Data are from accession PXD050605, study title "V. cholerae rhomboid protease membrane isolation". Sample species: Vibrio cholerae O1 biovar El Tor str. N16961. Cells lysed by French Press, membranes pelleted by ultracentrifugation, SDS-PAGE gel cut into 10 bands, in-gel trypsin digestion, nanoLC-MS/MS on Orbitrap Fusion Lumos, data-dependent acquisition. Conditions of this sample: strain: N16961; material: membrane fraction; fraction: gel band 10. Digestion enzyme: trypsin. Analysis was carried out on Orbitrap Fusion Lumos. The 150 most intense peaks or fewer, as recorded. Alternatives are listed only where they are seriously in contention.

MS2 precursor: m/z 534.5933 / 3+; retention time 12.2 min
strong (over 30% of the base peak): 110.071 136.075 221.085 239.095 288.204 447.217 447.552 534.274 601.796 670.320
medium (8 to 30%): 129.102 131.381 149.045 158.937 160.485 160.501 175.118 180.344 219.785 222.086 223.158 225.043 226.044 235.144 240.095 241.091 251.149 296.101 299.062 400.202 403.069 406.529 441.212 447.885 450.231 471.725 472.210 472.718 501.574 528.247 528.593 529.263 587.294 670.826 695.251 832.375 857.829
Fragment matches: [(447.217, "y12+++"), (447.552, "y12+++ isotope"), (136.075, "immonium Y"), (670.320, "y12++"), (110.071, "immonium H"), (601.796, "y11++"), (400.202, "b3"), (450.231, "y4"), (501.574, "y13+++"), (235.144, "a2"), (175.118, "y1"), (447.885, "y12+++ 2nd isotope"), (670.826, "y12++ isotope"), (472.210, "y9-NH3++"), (587.294, "y5"), (832.375, "y8"), (528.593, "p-H2O+++"), (471.725, "y9-H2O++")]
Peptide: VYHLEQGTSHTSSR (prob. 0.90)
Modified residues: none
Molecular formula: C67H104N22O24
Precursor mass error: -0.8 ppm
Matched intensity: 46%
Backbone bonds with an ion: 7 of 13
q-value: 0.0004
Species: Vibrio cholerae